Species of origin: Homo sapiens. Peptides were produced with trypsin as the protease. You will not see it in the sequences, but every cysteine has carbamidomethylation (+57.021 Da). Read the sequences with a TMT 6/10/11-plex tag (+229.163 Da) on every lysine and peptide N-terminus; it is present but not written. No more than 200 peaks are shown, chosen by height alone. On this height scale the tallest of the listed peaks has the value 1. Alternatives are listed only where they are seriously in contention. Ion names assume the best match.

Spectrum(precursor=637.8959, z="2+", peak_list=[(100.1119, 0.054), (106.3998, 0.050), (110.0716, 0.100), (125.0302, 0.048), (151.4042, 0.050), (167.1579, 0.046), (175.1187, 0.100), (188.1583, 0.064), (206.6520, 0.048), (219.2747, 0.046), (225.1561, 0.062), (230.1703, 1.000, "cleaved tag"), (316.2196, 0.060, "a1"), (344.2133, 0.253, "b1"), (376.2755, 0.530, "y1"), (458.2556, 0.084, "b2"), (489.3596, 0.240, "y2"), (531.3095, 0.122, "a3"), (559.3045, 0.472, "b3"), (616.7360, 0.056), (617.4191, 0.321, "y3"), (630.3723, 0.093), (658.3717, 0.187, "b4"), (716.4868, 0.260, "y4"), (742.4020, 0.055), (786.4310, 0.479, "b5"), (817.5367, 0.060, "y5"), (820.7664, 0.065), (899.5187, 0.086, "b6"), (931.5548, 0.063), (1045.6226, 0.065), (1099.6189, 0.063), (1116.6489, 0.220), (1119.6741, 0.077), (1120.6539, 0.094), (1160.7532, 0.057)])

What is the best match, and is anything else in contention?
NNTVQIK
Reliability: 99%

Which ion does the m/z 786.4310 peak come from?
The peak at m/z 786.4310 is assigned to b5, which represents the first 5 residues (NNTVQ), charge 1+.

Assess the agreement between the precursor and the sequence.
The m/z should be 637.8953 in theory, so the error is +1.0 ppm.